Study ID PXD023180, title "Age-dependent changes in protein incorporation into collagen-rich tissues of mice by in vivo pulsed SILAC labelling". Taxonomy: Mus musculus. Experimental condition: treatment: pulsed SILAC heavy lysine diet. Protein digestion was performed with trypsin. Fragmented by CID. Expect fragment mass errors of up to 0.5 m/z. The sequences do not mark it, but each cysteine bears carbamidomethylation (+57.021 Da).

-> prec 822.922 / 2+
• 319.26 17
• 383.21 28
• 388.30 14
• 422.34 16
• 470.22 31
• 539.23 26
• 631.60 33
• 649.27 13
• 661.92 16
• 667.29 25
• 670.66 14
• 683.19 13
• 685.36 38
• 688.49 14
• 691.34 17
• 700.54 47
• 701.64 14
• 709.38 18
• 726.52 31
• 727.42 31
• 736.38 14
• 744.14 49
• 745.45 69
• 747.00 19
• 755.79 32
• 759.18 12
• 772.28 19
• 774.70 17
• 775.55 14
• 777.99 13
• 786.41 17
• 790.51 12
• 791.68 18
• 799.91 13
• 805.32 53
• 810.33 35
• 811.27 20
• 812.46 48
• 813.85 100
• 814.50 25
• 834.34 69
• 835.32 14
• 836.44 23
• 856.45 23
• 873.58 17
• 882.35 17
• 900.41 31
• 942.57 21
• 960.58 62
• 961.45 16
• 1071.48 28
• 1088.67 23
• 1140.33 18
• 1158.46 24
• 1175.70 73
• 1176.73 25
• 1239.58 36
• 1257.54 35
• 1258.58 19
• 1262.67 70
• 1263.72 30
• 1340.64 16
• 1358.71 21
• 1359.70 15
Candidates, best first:
1) ASSHSSQSQGGGSVTK(+6)K(+6): 0.99
Molecular formula: C52[13C]12H109N23O27 | Intensity explained: 61% | Neutral mass: 1643.829 Da | Residues the ladder does not order: A1-S2
Peak annotations:
• 319.26 17 <unknown>
• 383.21 28 <b4>
• 388.30 14 <y3>
• 422.34 16 <unknown>
• 470.22 31 <b5>
• 539.23 26 <b6-H2O>
• 631.60 33 <y6>
• 649.27 13 <unknown>
• 661.92 16 <unknown>
• 667.29 25 <b7-H2O>
• 670.66 14 <unknown>
• 683.19 13 <unknown>
• 685.36 38 <b7>
• 688.49 14 <y7>
• 691.34 17 <unknown>
• 700.54 47 <y14++>
• 701.64 14 <unknown>
• 709.38 18 <unknown>
• 726.52 31 <unknown>
• 727.42 31 <unknown>
• 736.38 14 <unknown>
• 744.14 49 <y15++>
• 745.45 69 <y8>
• 747.00 19 <b16++>
• 755.79 32 <unknown>
• 759.18 12 <unknown>
• 772.28 19 <b8>
• 774.70 17 <unknown>
• 775.55 14 <unknown>
• 777.99 13 <unknown>
• 786.41 17 <unknown>
• 790.51 12 <unknown>
• 791.68 18 <unknown>
• 799.91 13 <unknown>
• 805.32 53 <unknown>
• 810.33 35 <unknown>
• 811.27 20 <unknown>
• 812.46 48 <unknown>
• 813.85 100 <precursor-H2O++>
• 814.50 25 <unknown>
• 834.34 69 <unknown>
• 835.32 14 <unknown>
• 836.44 23 <unknown>
• 856.45 23 <unknown>
• 873.58 17 <y9>
• 882.35 17 <b9-H2O>
• 900.41 31 <b9>
• 942.57 21 <y10-H2O>
• 960.58 62 <y10>
• 961.45 16 <y10 13C>
• 1071.48 28 <b12>
• 1088.67 23 <y11>
• 1140.33 18 <unknown>
• 1158.46 24 <b13>
• 1175.70 73 <y12>
• 1176.73 25 <y12 13C>
• 1239.58 36 <b14-H2O>
• 1257.54 35 <b14>
• 1258.58 19 <b14 13C>
• 1262.67 70 <y13>
• 1263.72 30 <y13 13C>
• 1340.64 16 <b15-H2O>
• 1358.71 21 <b15>
• 1359.70 15 <b15 13C>